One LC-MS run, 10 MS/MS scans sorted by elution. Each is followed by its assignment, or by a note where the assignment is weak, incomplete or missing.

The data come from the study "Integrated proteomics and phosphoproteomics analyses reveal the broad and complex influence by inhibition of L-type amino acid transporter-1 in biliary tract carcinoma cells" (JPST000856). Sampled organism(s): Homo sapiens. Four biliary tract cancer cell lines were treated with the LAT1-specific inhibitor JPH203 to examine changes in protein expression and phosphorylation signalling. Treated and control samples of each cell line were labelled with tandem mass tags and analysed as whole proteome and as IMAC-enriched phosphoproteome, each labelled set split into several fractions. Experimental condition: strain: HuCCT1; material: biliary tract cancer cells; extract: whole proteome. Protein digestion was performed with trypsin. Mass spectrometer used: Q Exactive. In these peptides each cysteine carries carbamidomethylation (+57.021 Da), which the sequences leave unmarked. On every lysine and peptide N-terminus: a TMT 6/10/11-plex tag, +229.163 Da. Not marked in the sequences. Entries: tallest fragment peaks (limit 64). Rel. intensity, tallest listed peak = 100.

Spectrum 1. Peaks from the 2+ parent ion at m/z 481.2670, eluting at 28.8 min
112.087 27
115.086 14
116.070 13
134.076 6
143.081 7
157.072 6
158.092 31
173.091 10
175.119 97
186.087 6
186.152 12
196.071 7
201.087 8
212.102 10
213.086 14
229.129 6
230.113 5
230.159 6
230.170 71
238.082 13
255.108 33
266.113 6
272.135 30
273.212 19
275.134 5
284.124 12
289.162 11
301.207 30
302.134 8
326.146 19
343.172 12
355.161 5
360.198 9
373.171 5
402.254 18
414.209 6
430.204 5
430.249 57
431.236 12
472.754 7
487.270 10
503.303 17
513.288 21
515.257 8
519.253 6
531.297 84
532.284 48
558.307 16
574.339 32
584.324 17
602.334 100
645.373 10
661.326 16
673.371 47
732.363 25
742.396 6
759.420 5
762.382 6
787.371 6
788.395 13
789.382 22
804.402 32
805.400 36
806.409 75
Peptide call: AETAANR, probability 99%
Peak identities: y1 (175.119), y2 (289.162), y3 (360.198), y4 (431.236), y5 (532.284), y6 (661.326), b1 (301.207), b2 (430.249), b3 (531.297), b4 (602.334), b5 (673.371), y1-NH3 (158.092), y2-NH3 (272.135), y3-NH3 (343.172), y4-NH3 (414.209), y5-NH3 (515.257), b3-H2O (513.288), b4-H2O (584.324), a1 (273.212), a2 (402.254), a3 (503.303), a4 (574.339), a5 (645.373), parent-NH3++ (472.754), int(AA-CO) (115.086), int(AA) (143.081), int(TA) (173.091), int(AN) (186.087), int(ETA-H2O) (284.124), int(ETA) (302.134), int(ETAA) (373.171), imm(R-NH3) (112.087), whole tag (230.170)

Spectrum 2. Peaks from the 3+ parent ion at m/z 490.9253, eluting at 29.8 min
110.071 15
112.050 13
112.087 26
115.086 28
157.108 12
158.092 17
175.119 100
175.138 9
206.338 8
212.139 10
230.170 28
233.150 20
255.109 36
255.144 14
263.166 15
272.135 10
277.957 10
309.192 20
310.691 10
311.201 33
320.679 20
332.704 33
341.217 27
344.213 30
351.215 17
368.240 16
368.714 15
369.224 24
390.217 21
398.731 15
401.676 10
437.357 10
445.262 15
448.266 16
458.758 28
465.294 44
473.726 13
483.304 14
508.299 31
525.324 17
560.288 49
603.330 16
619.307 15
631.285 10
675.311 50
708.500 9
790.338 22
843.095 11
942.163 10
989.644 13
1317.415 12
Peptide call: NTDDDRPPRR, probability 99%
Peak identities: y1 (175.119), y4 (525.324), y4++ (263.166), y5++ (341.217), y6++ (398.731), b1 (344.213), b2 (445.262), b3 (560.288), b4 (675.311), b5 (790.338), b6++ (473.726), y1-H2O (157.108), y1-NH3 (158.092), y4-NH3 (508.299), y5-NH3++ (332.704), y6-NH3++ (390.217), int(DR) (272.135), int(RPP) (351.215), imm(R-NH3) (112.087), whole tag (230.170)

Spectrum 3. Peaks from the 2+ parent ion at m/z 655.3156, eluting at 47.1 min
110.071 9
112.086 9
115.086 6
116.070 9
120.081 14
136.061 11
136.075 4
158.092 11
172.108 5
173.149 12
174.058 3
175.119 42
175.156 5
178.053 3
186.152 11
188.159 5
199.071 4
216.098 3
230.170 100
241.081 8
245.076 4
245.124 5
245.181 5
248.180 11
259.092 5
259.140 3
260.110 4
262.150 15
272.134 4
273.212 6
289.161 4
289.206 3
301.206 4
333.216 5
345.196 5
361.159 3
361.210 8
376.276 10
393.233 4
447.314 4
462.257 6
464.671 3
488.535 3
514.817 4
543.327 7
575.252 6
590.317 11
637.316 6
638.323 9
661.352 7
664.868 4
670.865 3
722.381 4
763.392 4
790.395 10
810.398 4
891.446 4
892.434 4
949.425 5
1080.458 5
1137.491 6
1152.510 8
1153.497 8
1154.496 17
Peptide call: MTQAEEESR, probability 99%
Peak identities: y1 (175.119), y2 (262.150), y8 (949.425), b1 (361.210), b2 (462.257), b3 (590.317), b4 (661.352), b5 (790.395), y1-NH3 (158.092), y2-NH3 (245.124), a1 (333.216), imm(R-NH3) (112.086), whole tag (230.170)

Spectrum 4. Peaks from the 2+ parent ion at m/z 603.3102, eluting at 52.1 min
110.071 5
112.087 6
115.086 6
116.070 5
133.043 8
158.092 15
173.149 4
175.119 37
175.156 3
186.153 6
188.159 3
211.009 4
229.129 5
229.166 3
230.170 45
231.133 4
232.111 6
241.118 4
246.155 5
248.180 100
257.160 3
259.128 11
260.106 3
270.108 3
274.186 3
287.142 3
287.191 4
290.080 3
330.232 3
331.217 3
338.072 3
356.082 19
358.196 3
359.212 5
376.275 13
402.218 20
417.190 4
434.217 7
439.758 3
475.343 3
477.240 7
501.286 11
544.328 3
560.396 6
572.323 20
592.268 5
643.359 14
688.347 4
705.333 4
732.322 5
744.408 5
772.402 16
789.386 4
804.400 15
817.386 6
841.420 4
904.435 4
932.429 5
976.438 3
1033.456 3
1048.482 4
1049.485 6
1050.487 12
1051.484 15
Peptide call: GDVAAECVR, probability 99%
Peak identities: y1 (175.119), y2 (274.186), y3 (434.217), y6 (705.333), y7 (804.400), b1 (287.191), b2 (402.218), b3 (501.286), b4 (572.323), b5 (643.359), b6 (772.402), b7 (932.429), y1-NH3 (158.092), y2-NH3 (257.160), y3-NH3 (417.190), a4 (544.328), a6 (744.408), a7 (904.435), imm(R-NH3) (112.087), imm(C(cam)) (133.043), whole tag (230.170)

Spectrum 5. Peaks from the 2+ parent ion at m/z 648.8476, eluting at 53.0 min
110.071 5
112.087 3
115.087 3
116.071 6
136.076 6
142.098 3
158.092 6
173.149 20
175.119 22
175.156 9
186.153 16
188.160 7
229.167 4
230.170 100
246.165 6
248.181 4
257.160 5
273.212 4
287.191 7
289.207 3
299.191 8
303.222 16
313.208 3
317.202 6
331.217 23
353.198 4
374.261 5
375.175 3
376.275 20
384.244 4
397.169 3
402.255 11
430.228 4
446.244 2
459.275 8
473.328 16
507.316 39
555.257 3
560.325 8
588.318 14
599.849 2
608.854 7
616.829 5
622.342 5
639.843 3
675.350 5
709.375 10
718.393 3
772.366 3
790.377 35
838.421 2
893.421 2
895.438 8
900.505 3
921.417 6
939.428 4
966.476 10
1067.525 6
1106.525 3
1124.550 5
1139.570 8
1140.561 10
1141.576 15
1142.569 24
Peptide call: TAGESDMK, probability 99%
Peak identities: y1 (376.275), y2 (507.316), y3 (622.342), y4 (709.375), y5 (838.421), y6 (895.438), y7 (966.476), b1 (331.217), b2 (402.255), b3 (459.275), b4 (588.318), b5 (675.350), b6 (790.377), b7 (921.417), b2-H2O (384.244), b6-H2O (772.366), a1 (303.222), a2 (374.261), a4 (560.325), a7 (893.421), parent-H2O++ (639.843), whole tag (230.170)

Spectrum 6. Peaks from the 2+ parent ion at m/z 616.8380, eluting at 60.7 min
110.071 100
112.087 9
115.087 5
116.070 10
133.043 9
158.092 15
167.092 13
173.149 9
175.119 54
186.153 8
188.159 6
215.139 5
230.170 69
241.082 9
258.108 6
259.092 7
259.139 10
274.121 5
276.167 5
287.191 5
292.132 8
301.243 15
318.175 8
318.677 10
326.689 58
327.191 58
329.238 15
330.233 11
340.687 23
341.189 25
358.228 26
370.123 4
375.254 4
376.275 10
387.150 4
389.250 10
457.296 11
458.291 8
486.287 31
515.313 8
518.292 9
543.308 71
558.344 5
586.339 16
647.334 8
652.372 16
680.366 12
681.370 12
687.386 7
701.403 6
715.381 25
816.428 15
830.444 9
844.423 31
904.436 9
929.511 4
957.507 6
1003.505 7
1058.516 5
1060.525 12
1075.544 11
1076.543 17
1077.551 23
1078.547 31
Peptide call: QITEEVER, probability 90%
Peak identities: y1 (175.119), b1 (358.228), b4 (701.403), b5 (830.444), b6 (929.511), y1-NH3 (158.092), a1 (330.233), imm(R-NH3) (112.087), whole tag (230.170)

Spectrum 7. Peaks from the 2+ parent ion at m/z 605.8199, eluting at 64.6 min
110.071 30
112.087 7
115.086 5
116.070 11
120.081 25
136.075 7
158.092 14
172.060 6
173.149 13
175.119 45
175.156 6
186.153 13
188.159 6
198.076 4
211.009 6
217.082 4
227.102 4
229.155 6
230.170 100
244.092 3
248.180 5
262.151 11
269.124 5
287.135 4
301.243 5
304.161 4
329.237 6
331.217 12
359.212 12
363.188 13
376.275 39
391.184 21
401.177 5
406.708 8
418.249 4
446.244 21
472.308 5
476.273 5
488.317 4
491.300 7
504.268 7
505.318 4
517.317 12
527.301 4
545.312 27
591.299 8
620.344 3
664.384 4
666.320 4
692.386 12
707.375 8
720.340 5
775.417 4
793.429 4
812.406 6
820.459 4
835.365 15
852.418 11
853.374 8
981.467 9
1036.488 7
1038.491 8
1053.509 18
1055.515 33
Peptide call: ESVFTNER, probability 99%
Peak identities: y1 (175.119), y2 (304.161), y5 (666.320), y7 (852.418), b1 (359.212), b2 (446.244), b3 (545.312), b4 (692.386), b5 (793.429), y1-NH3 (158.092), y2-NH3 (287.135), y3-NH3 (401.177), b3-H2O (527.301), b5-H2O (775.417), a1 (331.217), a2 (418.249), a3 (517.317), a4 (664.384), imm(R-NH3) (112.087), imm(F) (120.081), whole tag (230.170)

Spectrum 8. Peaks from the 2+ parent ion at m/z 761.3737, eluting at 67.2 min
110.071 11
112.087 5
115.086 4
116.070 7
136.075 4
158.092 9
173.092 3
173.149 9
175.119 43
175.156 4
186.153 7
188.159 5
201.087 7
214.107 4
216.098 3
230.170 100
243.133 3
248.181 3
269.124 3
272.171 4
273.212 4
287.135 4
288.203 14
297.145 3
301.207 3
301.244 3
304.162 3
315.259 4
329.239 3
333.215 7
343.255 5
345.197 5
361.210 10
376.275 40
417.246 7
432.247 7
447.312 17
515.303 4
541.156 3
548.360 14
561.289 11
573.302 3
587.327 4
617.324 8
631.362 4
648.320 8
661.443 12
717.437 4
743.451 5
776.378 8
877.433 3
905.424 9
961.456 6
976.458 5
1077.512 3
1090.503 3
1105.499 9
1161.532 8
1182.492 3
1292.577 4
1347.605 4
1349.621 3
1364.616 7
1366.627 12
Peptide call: MAESQEAELER, probability 99%
Peak identities: y1 (175.119), y2 (304.162), y3 (417.246), y5 (617.324), y8 (961.456), y9 (1090.503), y10 (1161.532), b1 (361.210), b2 (432.247), b3 (561.289), b4 (648.320), b5 (776.378), b6 (905.424), b7 (976.458), b8 (1105.499), y1-NH3 (158.092), y2-NH3 (287.135), a1 (333.215), a6 (877.433), a8 (1077.512), imm(R-NH3) (112.087), whole tag (230.170)

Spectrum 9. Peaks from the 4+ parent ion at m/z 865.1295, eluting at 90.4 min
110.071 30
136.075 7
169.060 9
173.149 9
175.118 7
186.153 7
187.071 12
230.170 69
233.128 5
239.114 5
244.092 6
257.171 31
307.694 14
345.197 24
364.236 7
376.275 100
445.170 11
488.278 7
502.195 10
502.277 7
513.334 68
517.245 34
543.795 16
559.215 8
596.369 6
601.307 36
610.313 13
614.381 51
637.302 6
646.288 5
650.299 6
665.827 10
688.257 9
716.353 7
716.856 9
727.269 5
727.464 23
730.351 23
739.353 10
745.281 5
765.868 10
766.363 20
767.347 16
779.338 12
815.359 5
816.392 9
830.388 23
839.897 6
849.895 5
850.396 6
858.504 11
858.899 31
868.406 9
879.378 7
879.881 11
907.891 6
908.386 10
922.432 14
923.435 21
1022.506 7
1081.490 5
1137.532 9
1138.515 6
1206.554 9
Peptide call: DGDEKT(+79.97)DEEAEGPYS(+79.97)DNEMLTHK, probability 55% or DGDEKT(+79.97)DEEAEGPY(+79.97)SDNEMLTHK, probability 40%
Positional isomers that this scan does not fully resolve.
Peak identities (best match): y1 (376.275), y2 (513.334), y2++ (257.171), y3 (614.381), y3++ (307.694), y4 (727.464), y4++ (364.236), y5 (858.504), b1 (345.197), b3 (517.245), b4 (646.288), b5++ (502.277), b7++ (650.299), b9++ (779.338), b11++ (879.378), b12++ (907.891), y3-H2O (596.369), b6-H3PO4++ (543.795), b7-H3PO4++ (601.307), b8-H3PO4++ (665.827), b9-H3PO4++ (730.351), b10-H3PO4++ (765.868), b11-H3PO4++ (830.388), b12-H3PO4++ (858.899), int(EG-H2O) (169.060), int(EG) (187.071), int(TH) (239.114), int(NE) (244.092), imm(H) (110.071), imm(Y) (136.075), whole tag (230.170), b11++ iso1 (879.881), b12++ iso1 (908.386)

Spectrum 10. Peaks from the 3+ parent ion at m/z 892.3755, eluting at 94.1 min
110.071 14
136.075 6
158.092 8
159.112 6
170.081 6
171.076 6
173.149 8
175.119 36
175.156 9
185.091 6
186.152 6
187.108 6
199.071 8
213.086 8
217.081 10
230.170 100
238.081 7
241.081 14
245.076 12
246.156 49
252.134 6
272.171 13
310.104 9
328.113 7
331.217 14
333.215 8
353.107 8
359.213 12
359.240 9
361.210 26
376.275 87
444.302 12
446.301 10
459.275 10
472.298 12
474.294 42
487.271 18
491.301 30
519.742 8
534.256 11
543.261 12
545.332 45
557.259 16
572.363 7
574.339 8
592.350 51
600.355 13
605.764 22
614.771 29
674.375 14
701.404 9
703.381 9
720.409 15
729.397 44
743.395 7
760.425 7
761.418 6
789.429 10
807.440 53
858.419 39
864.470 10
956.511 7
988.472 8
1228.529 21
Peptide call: MLAES(+79.97)DES(+79.97)GDEESVSQTDK, probability 50% or MLAES(+79.97)DESGDEES(+79.97)VSQTDK, probability 35% or MLAESDES(+79.97)GDEES(+79.97)VSQTDK, probability 10%
Positional isomers that this scan does not fully resolve.
Peak identities (best match): y1 (376.275), y2 (491.301), y2++ (246.156), y3 (592.350), y4 (720.409), y5 (807.440), b1 (361.210), b2 (474.294), b3 (545.332), b4 (674.375), y3-H2O (574.339), y4-NH3 (703.381), y5-H2O (789.429), b5-H3PO4 (743.395), b6-H3PO4 (858.419), a1 (333.215), a2 (446.301), int(SV-CO) (159.112), int(SV) (187.108), int(ES-H2O) (199.071), int(ES) (217.081), int(DE) (245.076), whole tag (230.170)